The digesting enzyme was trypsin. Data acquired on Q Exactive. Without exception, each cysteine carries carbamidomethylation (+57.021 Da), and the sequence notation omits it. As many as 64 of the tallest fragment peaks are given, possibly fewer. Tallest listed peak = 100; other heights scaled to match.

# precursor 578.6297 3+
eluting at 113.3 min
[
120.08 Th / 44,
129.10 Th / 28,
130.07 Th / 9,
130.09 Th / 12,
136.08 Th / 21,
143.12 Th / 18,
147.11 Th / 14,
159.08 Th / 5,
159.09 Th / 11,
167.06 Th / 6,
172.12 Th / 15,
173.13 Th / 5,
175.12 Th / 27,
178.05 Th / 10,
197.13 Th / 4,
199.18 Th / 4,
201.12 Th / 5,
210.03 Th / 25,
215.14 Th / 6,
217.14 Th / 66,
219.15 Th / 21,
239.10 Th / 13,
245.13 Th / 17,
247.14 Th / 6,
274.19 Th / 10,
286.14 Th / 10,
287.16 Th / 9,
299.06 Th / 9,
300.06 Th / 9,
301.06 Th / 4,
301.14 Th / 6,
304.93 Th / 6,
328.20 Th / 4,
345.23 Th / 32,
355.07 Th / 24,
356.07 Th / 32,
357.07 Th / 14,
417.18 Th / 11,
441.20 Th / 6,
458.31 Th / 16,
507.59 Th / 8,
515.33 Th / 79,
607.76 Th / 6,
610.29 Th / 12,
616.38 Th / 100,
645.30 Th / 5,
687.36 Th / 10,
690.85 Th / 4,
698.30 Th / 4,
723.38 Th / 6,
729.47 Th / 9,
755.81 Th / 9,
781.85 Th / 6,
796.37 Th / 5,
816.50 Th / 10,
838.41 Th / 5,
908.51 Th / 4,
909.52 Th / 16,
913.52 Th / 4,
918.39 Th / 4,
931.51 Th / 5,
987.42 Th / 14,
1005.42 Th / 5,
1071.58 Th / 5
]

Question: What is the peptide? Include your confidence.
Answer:
- MIGDLDGTDSLTGIAVR (confidence 0.99)

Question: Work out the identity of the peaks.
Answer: 159.08: internal GT, 173.13: internal SL-CO, 175.12: y1, 197.13: internal LT-H2O, 201.12: internal SL, 215.14: internal LT, 217.14: a2, 245.13: b2, 274.19: y2, 286.14: internal IGD, 328.20: y3-NH3, 345.23: y3, 417.18: b4, 458.31: y4, 515.33: y5, 616.38: y6, 729.47: y7, 816.50: y8, 913.52: y9-H2O, 918.39: b9, 987.42: b10-H2O, 1005.42: b10, 1071.58: y11-H2O

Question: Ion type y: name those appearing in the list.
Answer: y1, y2, y3, y4, y5, y6, y7 and y8.

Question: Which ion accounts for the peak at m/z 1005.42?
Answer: Peak m/z 1005.42 -> b10: the first 10 residues (MIGDLDGTDS), charge 1+.

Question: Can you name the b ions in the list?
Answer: b2, b4, b9 and b10.